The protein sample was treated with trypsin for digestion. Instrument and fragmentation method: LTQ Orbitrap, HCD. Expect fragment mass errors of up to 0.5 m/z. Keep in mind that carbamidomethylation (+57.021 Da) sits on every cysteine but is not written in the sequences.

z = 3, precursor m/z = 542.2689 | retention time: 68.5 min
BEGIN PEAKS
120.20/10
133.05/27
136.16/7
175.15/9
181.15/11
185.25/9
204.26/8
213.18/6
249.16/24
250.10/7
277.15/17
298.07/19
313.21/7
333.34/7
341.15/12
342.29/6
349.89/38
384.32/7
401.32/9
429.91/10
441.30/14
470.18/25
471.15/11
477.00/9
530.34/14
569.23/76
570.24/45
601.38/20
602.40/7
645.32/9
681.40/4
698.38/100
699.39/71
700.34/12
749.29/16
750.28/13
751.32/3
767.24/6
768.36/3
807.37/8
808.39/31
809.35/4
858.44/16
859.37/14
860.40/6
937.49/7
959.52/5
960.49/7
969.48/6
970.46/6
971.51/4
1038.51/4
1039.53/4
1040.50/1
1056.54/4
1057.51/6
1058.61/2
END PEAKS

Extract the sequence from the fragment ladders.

A precursor at m/z 542.2689 with charge 3+ means a neutral mass of 1623.785 Da.

Starting from water plus a proton (19.018), the y series reads from the C-terminus:
y1 175.15: +156.13 = R
y3 401.32: +226.17 = maybe E + P, or L/I + L/I; order not shown
y4 530.34: +129.02 = E
y5 601.38: +71.04 = A
y6 698.38: +97.00 = P
y7 858.44: +160.06 = C(+57.02)
y8 959.52: +101.08 = T
y9 1056.54: +97.02 = P
Delta mass, final y ion to intact peptide (MH+): 568.25 = residues not identified by this step

b ladder from the N-terminus, baseline proton = 1.007:
b2 298.07: +297.06 = maybe C(+57.02) + H; order not shown
b4 470.18: +172.11 = maybe A + T, or D + G; order not shown
b5 569.23: +99.05 = V
b7 767.24: +198.01 = maybe P + T, or V + V; order not shown

These singly charged ions give only part of the sequence: <gap 297.06><gap 172.11>VPTCPAE<gap 226.17>R.

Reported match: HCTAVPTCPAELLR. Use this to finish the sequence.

HC[Carbamidomethyl] accounts for the 297.06 gap (calc. 297.090).
TA accounts for the 172.11 gap (calc. 172.085).
LL accounts for the 226.17 gap (calc. 226.168).
Calculated mass 1623.786 Da; observed 1623.785 Da.

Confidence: 99%
Ion assignments:
m/z 175.15: y1
m/z 298.07: b2
m/z 349.89: y6(2+)
m/z 401.32: y3
m/z 429.91: y7(2+)
m/z 470.18: b4
m/z 530.34: y4
m/z 569.23: b5
m/z 601.38: y5
m/z 602.40: y5+i
m/z 681.40: y6-NH3
m/z 698.38: y6
m/z 749.29: b7-H2O
m/z 767.24: b7
m/z 768.36: b7+i
m/z 858.44: y7
m/z 959.52: y8
m/z 1038.51: y9-H2O
m/z 1039.53: y9-NH3
m/z 1040.50: y9-NH3+i
m/z 1056.54: y9